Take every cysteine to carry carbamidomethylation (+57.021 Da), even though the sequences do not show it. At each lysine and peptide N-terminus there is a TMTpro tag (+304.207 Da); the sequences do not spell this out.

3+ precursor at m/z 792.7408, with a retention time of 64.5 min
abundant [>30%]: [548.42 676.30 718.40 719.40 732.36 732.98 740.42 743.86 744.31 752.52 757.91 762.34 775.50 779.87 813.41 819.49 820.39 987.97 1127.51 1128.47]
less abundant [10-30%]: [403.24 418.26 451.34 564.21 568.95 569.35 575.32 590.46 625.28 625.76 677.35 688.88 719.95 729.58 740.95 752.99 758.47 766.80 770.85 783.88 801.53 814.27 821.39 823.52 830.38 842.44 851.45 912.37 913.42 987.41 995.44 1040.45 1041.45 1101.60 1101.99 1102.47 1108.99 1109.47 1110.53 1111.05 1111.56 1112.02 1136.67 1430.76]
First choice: IANDTPYGLSGAVHTGDVER
Confidence: secure
Modifications: only the fixed ones
Molecular formula: C96[13C]7H163N27[15N]2O35
Calculated monoisotopic mass: 2375.2042 Da
Error: -1.5 ppm
Explained intensity: 35%
Bond coverage: 12 of 19
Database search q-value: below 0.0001
Organism: Streptomyces formicae
Neutral mass: 2375.201 Da
Peak identities:
732.98 b(12)^2
813.41 y(7)
819.49 b(5)
718.40 b(4)
676.30 y(6)
1127.51 y(11)
987.97 b(17)^2
779.87 y(15)^2
1128.47 y(11) isotope
403.24 y(3)
830.38 y(16)^2
1040.45 y(10)
1136.67 b(8)
912.37 y(8)
1101.60 b(19)^2
575.32 y(5)
814.27 y(7) isotope
564.21 y(11)^2
418.26 b(1)
801.53 b(5)-18
677.35 y(6) isotope
851.45 b(14)^2

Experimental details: The sample was obtained from Streptomyces formicae. Experimental condition: material: whole-cell biomass; medium: SFM agar; time: 5 days growth. Enzymatic digestion was performed using trypsin. Fragmentation: CID; instrument: Orbitrap Eclipse. Low-resolution MS/MS; allow 0.5 m/z on fragment masses.